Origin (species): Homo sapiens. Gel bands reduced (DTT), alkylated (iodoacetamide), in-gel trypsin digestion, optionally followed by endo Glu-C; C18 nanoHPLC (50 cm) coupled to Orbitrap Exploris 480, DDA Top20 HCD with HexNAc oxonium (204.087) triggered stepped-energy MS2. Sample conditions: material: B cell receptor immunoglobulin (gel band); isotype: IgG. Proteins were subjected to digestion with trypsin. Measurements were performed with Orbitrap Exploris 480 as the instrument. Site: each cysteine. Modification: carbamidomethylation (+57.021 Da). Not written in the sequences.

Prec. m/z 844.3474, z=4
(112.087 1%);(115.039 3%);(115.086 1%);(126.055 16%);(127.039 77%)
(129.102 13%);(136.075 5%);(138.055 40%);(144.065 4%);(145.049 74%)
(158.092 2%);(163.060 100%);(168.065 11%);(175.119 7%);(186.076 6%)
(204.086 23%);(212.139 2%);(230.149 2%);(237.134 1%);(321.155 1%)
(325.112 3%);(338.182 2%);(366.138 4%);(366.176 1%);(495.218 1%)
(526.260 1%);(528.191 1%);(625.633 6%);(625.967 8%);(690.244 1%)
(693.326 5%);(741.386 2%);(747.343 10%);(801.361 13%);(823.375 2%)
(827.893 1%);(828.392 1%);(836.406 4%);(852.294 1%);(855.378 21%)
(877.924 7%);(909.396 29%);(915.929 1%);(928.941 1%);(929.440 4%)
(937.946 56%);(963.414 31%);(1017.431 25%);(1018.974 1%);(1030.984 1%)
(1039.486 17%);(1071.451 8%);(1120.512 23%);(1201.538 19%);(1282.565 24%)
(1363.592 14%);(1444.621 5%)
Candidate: TKPREEQYN[Glycan:HexNAc2Hex8]STYR
ID confidence: fairly confident
Elemental formula: C135H216N24O75; Monoisotopic mass: 3373.3826 Da; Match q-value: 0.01; Precursor neutral mass: 3373.360 Da
Ion assignments:
  937.946 Y1++
  138.055 HexNAc fragment
  1282.565 Y5++
  1120.512 Y3++
  204.086 HexNAc
  855.378 Y5+++
  1201.538 Y4++
  1039.486 Y2++
  801.361 Y4+++
  168.065 HexNAc-2H2O
  747.343 Y3+++
  625.967 Y1+++ isotope
  175.119 y1
  625.633 Y1+++
  186.076 HexNAc-H2O
  693.326 Y2+++
  136.075 immonium Y
  836.406 Y0++
  144.065 HexNAc fragment
  366.138 HexHexNAc
  212.139 b2-H2O
  230.149 b2
  338.182 y2
  158.092 y1-NH3
  741.386 b6
  112.087 immonium R-NH3
  321.155 y2-NH3
  528.191 Hex2HexNAc
  526.260 y4